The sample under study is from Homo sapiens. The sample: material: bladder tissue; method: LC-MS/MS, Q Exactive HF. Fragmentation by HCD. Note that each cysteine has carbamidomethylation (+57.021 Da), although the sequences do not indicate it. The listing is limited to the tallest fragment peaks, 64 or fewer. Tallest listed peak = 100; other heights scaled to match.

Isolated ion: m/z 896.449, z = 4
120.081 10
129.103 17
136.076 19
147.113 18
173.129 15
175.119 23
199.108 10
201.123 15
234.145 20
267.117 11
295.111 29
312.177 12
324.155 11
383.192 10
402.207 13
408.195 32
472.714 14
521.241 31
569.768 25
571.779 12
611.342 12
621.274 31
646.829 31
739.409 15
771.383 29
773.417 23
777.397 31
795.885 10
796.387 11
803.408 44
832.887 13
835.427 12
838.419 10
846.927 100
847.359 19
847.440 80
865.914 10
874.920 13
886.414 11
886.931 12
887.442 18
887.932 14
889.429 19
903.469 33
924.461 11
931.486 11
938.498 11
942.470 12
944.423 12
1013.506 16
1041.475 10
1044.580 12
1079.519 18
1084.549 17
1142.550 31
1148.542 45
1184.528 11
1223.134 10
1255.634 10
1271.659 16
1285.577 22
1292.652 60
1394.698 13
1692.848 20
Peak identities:
* 175.119 = y1 +R
* 312.177 = y2 +H
* 611.342 = y4 +WL
* 938.498 = y7 +AQQ
* 1292.652 = y10 +PQE
* 646.829 = y10(2+)
* 1692.848 = y14
* 846.927 = y14(2+)
* 903.469 = y15(2+) +L
* 1223.134 = y21(2+)
* 1271.659 = y22(2+) +P
* 621.274 = b6
* 944.423 = b9 +PEP
* 472.714 = b9(2+)
* 1041.475 = b10 +P
* 521.241 = b10(2+)
* 569.768 = b11(2+) +P
* 832.887 = b16(2+)
* 889.429 = b17(2+) +L
* 838.419 = y14-NH3(2+)
* 324.155 = PEP internal
Best match: GSPNHQPEPPPPVTDNLLPTTTPQEAQQWLHR (confidence 90%)
Modifications: none | Formula: C158H240N46O50 | Share of listed intensity explained: 38% | Bond coverage: 12 of 31 | Species: Homo sapiens | Neutral mass: 3581.767 Da | Stretches of unproven order: G1-Q6, P7-P9, P12-N16, P19-T22, P23-E25, A26-Q28, W29-L30